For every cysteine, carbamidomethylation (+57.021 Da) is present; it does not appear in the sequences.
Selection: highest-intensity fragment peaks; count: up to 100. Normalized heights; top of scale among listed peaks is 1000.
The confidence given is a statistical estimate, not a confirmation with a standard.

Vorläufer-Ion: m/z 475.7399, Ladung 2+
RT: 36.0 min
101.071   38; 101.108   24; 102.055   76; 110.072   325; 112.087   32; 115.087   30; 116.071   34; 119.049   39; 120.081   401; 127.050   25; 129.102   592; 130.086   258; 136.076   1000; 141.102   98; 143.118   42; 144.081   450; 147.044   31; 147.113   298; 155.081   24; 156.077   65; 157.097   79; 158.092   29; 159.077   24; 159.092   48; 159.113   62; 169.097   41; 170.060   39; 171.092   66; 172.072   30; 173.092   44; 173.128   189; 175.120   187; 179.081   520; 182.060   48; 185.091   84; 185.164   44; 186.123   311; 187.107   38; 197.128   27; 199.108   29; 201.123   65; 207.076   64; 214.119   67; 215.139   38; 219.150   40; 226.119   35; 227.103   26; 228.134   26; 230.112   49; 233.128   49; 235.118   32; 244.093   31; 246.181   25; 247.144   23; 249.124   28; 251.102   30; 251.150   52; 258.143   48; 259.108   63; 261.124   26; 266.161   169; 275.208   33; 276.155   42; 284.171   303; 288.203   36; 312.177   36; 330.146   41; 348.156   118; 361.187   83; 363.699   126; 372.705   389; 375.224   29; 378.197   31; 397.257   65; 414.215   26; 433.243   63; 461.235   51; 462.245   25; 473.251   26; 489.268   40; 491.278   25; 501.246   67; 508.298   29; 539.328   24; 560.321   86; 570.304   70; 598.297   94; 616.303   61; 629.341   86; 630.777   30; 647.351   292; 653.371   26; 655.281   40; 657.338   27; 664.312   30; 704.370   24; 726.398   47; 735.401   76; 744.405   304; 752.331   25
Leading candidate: (carb)-YPSYIHK (high)
Molecular formula: C45H63N11O12 | Precursor mass error: -0.5 ppm | Share of listed intensity explained: 56% | Bonds covered: 6 of 6 | Precursor neutral mass: 949.465 Da
Annotation: immonium Y = 136.076 | y1-H2O = 129.102 | a1 = 179.081 | y6++ = 372.705 | immonium H = 110.072 | y6 = 744.405 | y2 = 284.171 | y1 = 147.113 | y5 = 647.351 | y1-NH3 = 130.086 | y2-H2O = 266.161 | y6-H2O++ = 363.699 | int(PSY) = 348.156 | int(PSYIH) = 598.297 | y5-H2O = 629.341 | y4 = 560.321 | int(PS) = 185.091 | int(PS-CO) = 157.097 | int(SYIH) = 501.246 | y3 = 397.257 | b1 = 207.076 | int(IH) = 251.150 | y6-H2O = 726.398 | int(PSY-H2O) = 330.146 | int(SY) = 251.102 | int(YIH) = 414.215 | immonium K = 101.108

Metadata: Sample origin: Homo sapiens. Cleaved with trypsin. The method of fragmentation was HCD.